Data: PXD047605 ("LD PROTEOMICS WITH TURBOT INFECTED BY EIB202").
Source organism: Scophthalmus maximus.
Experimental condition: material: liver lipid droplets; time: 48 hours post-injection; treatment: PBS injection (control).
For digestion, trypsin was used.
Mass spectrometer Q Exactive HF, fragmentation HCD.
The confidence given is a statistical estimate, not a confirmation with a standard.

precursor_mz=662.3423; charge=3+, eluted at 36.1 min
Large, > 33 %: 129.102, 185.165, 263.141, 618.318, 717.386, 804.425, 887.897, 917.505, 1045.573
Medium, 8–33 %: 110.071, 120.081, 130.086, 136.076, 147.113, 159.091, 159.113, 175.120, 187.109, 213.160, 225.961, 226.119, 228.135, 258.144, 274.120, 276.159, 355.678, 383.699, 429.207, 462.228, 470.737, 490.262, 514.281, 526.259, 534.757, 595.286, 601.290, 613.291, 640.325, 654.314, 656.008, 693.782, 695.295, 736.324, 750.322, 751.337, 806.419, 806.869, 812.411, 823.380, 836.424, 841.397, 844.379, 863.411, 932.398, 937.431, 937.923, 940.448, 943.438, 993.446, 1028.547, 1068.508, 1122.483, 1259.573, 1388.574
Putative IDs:
#1 GNKEPSPMVQLSVQDVTR 99%
Elemental formula: C83H141N25O29S
Precursor error: +0.1 ppm
Bond coverage: 12 of 17
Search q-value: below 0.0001
Precursor neutral mass: 1984.005 Da
Peak assignments: 159.113 is internal-SV-CO, 175.120 is y1, 187.109 is internal-SV, 228.135 is internal-VQ, 258.144 is internal-KE, 355.678 is b7^2, 429.207 is b4, 470.737 is b9^2, 490.262 is y4, 514.281 is y9-H2O^2, 526.259 is b5, 534.757 is b10^2, 595.286 is b6-H2O, 601.290 is y5-NH3, 613.291 is b6, 618.318 is y5, 717.386 is y6, 804.425 is y7, 823.380 is b8-H2O, 841.397 is b8, 917.505 is y8, 940.448 is b9, 1028.547 is y9-NH3, 1045.573 is y9, 1068.508 is b10